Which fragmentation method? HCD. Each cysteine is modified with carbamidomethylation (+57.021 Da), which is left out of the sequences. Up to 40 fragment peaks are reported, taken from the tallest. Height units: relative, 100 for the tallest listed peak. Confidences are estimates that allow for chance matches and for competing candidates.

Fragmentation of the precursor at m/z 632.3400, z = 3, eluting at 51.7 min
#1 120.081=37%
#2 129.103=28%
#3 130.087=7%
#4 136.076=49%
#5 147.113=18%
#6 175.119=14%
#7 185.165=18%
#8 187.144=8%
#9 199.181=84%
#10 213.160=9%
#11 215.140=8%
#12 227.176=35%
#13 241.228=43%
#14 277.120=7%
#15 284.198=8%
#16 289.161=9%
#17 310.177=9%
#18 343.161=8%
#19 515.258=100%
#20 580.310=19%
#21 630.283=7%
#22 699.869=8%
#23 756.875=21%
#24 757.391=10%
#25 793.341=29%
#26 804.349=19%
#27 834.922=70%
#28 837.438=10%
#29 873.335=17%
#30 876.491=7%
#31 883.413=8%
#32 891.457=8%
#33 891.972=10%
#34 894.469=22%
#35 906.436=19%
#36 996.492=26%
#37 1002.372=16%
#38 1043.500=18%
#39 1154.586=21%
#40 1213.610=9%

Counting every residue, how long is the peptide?
Residue count: 17.

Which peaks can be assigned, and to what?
{"immonium Y": 136.076, "y1": 175.119, "a2": 199.181, "b2": 227.176, "b3": 284.198, "y2": 289.161, "internal-GVDA": 343.161, "y4": 515.258, "y5": 630.283, "y13++": 756.875, "y6": 793.341, "y15++": 834.922, "y16++": 891.457, "y7": 906.436, "y8": 1043.500, "y10": 1213.610}

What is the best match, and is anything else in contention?
LLGVDALGLHIYDPENR
Conf.: 0.99

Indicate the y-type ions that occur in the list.
y1, y2, y4, y5, y6, y7, y8, y10, y13, y15 and y16.